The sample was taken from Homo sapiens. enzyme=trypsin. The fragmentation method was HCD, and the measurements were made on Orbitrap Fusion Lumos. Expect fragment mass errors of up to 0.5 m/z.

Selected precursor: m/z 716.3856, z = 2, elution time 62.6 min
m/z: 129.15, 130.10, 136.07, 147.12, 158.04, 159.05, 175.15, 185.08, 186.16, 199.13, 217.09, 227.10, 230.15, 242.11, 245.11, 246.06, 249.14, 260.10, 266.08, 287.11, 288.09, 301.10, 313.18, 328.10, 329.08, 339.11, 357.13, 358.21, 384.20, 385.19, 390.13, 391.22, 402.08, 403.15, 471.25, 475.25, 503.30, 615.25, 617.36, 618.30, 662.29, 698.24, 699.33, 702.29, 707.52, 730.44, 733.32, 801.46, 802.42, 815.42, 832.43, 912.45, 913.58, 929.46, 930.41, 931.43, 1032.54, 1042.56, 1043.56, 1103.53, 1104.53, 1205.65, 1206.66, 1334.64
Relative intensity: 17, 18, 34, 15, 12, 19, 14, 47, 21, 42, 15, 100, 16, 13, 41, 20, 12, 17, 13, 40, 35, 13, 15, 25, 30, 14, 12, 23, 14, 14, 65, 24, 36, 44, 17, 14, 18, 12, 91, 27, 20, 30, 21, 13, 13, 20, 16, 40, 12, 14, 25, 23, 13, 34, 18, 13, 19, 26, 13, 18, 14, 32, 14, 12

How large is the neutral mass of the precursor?
Taking the proton mass 1.00728 off the m/z and then multiplying by 2 gives 1430.757 Da.

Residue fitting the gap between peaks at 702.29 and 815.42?
The two peaks differ by 113.13; this matches leucine or isoleucine (L/I), residue mass 113.08.

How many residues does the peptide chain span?
Peptide length = 12 residues.

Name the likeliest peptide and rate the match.
PEYLQALPEMLK (prob. 0.99)

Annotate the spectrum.
m/z 227.10: b2
m/z 617.36: y5
m/z 390.13: b3
m/z 199.13: a2
m/z 801.46: y7
m/z 136.07: immonium Y
m/z 929.46: y8
m/z 1205.65: y10
m/z 618.30: y5 iso1
m/z 1042.56: y9
m/z 391.22: y3
m/z 912.45: b8
m/z 730.44: y6
m/z 930.41: y8 iso1
m/z 130.10: y1-NH3
m/z 503.30: b4
m/z 129.15: y1-H2O
m/z 260.10: y2
m/z 147.12: y1
m/z 815.42: b7
m/z 1206.66: y10 iso1
m/z 475.25: a4
m/z 702.29: b6
m/z 707.52: p-H2O++
m/z 913.58: b8 iso1
m/z 1043.56: y9 iso1
m/z 242.11: y2-H2O
m/z 802.42: y7 iso1
m/z 1334.64: y11

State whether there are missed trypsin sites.
Missed sites: 0.

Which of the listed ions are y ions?
y1, y2, y3, y5, y6, y7, y8, y9, y10 and y11.

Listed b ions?
b2, b3, b4, b6, b7 and b8.

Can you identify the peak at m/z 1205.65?
For m/z 1205.65, the assignment is y10: the last 10 residues (YLQALPEMLK), charge 1+.